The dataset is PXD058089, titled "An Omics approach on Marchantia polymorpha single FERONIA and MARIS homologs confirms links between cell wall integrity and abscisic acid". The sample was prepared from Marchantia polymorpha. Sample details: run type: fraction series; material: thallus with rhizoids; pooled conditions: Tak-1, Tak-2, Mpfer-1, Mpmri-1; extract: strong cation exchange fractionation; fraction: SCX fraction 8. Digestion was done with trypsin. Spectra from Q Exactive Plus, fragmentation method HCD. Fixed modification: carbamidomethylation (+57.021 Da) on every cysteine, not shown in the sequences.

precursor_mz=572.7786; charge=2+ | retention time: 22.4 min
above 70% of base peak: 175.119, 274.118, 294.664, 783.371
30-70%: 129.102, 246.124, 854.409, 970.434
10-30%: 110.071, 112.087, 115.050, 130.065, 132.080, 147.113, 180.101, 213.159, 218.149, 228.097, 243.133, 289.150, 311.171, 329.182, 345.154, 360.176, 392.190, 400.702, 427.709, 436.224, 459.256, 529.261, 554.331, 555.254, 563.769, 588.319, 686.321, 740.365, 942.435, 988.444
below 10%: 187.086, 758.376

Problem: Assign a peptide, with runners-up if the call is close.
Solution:
* SWAPDRQER [99%]

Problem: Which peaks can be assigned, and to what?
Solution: immonium R-17 = 112.087, y1 = 175.119, a2 = 246.124, b2 = 274.118, y4^2+ = 294.664, b3 = 345.154, y6-17^2+ = 392.190, y6^2+ = 400.702, y7-17^2+ = 427.709, y7^2+ = 436.224, y8^2+ = 529.261, parent-18^2+ = 563.769, y4 = 588.319, y5-17 = 686.321, y6-17 = 783.371, y7-17 = 854.409, a8 = 942.435, b8 = 970.434

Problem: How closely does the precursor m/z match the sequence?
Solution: The m/z calculates to 572.7783, so the error is +0.5 ppm.

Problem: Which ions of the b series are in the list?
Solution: b2, b3 and b8.

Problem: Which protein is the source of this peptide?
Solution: Catalase (AXG93_3415s1390, A0A176WER9), residues 502 to 510; it is shared, with other genes numbering 1.